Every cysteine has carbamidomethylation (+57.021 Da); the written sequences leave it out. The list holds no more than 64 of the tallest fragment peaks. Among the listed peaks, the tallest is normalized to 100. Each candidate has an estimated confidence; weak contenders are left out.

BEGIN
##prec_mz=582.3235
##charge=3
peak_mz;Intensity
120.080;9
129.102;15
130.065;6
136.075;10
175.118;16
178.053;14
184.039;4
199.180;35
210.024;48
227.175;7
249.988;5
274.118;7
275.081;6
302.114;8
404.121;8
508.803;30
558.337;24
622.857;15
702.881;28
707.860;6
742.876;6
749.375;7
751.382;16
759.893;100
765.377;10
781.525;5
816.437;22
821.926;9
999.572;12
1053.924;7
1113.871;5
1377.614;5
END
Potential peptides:
* LLNCEVPLRAQYIR (confident)
PTMs: only the fixed ones | Chemical formula: C77H129N23O21S | Theoretical neutral mass: 1743.9454 Da | Bonds covered: 7 of 13 | Precursor neutral mass: 1743.949 Da
Fragment annotation:
- y12++, 759.893
- a2+, 199.180
- y8++, 508.803
- y11++, 702.881
- y9++, 558.337
- y13++, 816.437
- y12-NH3++, 751.382
- y1+, 175.118
- y10++, 622.857
- y8-NH3+, 999.572
- imm Y, 136.075
- int(NCE), 404.121
- b2+, 227.175
- int(NC), 275.081

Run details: This one is from Brassica oleracea var. botrytis. Instrument: Q Exactive.